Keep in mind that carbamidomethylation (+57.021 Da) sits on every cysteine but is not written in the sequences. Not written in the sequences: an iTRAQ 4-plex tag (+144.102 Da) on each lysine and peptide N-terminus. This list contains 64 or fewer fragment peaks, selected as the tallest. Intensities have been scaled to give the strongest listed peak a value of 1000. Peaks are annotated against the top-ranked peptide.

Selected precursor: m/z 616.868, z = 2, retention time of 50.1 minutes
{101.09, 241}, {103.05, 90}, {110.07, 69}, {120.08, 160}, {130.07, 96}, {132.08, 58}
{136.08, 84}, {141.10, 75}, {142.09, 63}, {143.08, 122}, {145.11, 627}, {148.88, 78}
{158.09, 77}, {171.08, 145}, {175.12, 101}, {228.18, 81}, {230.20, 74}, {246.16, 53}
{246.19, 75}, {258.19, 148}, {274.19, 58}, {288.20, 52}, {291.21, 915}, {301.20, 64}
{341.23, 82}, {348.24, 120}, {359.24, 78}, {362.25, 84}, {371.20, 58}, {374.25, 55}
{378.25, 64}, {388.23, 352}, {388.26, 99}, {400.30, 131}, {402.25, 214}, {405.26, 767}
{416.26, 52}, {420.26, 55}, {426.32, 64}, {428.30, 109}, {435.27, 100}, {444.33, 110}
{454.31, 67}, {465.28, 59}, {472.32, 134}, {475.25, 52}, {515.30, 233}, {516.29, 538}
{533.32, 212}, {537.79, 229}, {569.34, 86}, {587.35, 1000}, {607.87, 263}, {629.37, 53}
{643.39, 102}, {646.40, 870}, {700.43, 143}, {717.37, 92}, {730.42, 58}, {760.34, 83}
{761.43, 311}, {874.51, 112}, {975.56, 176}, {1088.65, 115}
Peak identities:
intact tag	145.11
a1	230.20
b1	258.19
y1-NH3	274.19
y1	291.21
b2-H2O	341.23
b2	359.24
y2-NH3	388.23
y2	405.26
a3	444.33
b3-H2O	454.31
b3	472.32
y3-H2O	515.30
y3-NH3	516.29
y3	533.32
b4-H2O	569.34
b4	587.35
precursor-H2O++	607.87
y4-NH3	629.37
y4	646.40
b5	700.43
y5	761.43
y6	874.51
y7	975.56
Plausible peptides:
#1 LTLDIQNK 90%
Molecular formula: C49[13C]6H97N13[15N]2O16
Monoisotopic mass: 1231.7380 Da
Cleavages seen: 7 of 7
Observed mass: 1231.721 Da

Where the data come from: Source species: Homo sapiens. Sample conditions: material: brain vessel tissue; groups in itraq mix: control and three intracranial aneurysm subgroups (pooled). Digestion: trypsin. MS/MS on LTQ Orbitrap, fragmentation by HCD.